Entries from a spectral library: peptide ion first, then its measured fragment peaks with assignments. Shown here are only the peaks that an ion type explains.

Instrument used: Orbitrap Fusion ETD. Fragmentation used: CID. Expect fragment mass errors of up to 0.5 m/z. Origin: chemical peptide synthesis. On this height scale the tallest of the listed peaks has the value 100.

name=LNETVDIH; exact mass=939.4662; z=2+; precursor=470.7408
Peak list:
156.07 (I=5) "y1"
211.18 (I=12) "b2-NH3"
228.14 (I=31) "b2"
251.21 (I=4) "y2-H2O"
269.19 (I=32) "y2"
339.23 (I=3) "b3-H2O"
340.23 (I=8) "b3-NH3"
357.22 (I=26) "b3"
358.21 (I=4) "b3 13C"
384.23 (I=29) "y3"
385.25 (I=8) "y3 13C"
414.38 (I=16) "y7++"
440.28 (I=6) "b4-H2O"
441.26 (I=19) "b4-NH3"
458.36 (I=13) "b4"
461.66 (I=100) "p-H2O++"
483.30 (I=33) "y4"
484.30 (I=8) "y4 13C"
539.31 (I=6) "b5-H2O"
540.34 (I=7) "b5-NH3"
541.39 (I=3) "b5-NH3 13C"
557.34 (I=6) "b5"
558.37 (I=3) "b5 13C"
584.36 (I=42) "y5"
585.27 (I=12) "y5 13C"
654.35 (I=7) "b6-H2O"
672.37 (I=18) "b6"
673.34 (I=5) "b6 13C"
695.34 (I=9) "y6-H2O"
696.39 (I=4) "y6-H2O 13C"
713.36 (I=77) "y6"
714.41 (I=28) "y6 13C"
827.41 (I=12) "y7"
828.40 (I=7) "y7 13C"
Assignment confidence: 99%

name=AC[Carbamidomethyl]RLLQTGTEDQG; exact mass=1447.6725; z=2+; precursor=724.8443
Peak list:
302.17 (I=4) "y3-NH3"
319.16 (I=6) "y3"
388.32 (I=7) "b3"
389.24 (I=2) "b3 13C"
430.22 (I=2) "y4-H2O"
448.22 (I=5) "y4"
501.30 (I=11) "b4"
502.37 (I=4) "b4 13C"
531.25 (I=4) "y5-H2O"
549.25 (I=5) "y5"
588.23 (I=4) "y6-H2O"
606.32 (I=18) "y6"
607.34 (I=5) "y6 13C"
614.41 (I=56) "b5"
615.37 (I=21) "b5 13C"
623.47 (I=17) "b11++"
687.50 (I=64) "b12++"
707.36 (I=100) "y7"
708.36 (I=26) "y7 13C"
716.16 (I=89) "p-H2O++"
742.43 (I=62) "b6"
743.39 (I=29) "b6 13C"
817.30 (I=5) "y8-H2O"
818.32 (I=6) "y8-NH3"
835.34 (I=33) "y8"
836.39 (I=13) "y8 13C"
843.45 (I=29) "b7"
844.43 (I=15) "b7 13C"
900.47 (I=8) "b8"
901.49 (I=5) "b8 13C"
948.43 (I=9) "y9"
949.43 (I=5) "y9 13C"
1001.51 (I=17) "b9"
1002.54 (I=8) "b9 13C"
1061.47 (I=5) "y10"
1062.49 (I=4) "y10 13C"
1130.55 (I=24) "b10"
1131.56 (I=16) "b10 13C"
1245.55 (I=14) "b11"
1246.54 (I=9) "b11 13C"
Assignment confidence: 99%